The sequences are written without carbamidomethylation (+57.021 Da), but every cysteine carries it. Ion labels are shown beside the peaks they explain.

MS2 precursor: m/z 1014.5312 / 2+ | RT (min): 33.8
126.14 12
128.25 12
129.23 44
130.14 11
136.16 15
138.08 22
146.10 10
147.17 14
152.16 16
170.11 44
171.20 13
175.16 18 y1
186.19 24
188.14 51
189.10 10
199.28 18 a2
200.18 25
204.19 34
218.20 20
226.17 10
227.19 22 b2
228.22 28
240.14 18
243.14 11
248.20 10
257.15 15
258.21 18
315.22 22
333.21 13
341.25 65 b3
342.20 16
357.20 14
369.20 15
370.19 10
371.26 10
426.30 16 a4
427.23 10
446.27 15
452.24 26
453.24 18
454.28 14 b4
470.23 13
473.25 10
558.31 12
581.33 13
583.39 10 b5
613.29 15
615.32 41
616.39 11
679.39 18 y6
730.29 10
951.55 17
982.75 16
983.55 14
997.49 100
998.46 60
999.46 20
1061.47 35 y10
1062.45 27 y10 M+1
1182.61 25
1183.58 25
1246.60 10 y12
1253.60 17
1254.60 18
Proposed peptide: LLNLEQAGKPVADAASM(+15.99)QR, fairly confident, 90%
Mods: oxidation on M17
Formula: C85H146N26O29S
Calculated monoisotopic mass: 2027.0470 Da
Bond coverage: 8 of 18
Species: Escherichia coli
Measured neutral mass: 2027.048 Da
Order not shown by the fragments: Q6-A7, G8-K9, P10-D13, A14-Q18

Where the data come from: Sample source (organism): Escherichia coli. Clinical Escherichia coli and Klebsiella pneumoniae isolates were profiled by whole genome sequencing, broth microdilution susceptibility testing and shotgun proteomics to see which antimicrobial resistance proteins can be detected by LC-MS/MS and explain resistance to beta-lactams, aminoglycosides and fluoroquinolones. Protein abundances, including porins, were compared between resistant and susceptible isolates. Sample details: material: cell pellet; medium: Mueller-Hinton II broth; time: overnight culture. Protein digestion was performed with trypsin. The instrument in this experiment was Orbitrap Fusion Lumos; ions were fragmented by HCD. The fragment scans are low resolution (about ±0.5 m/z).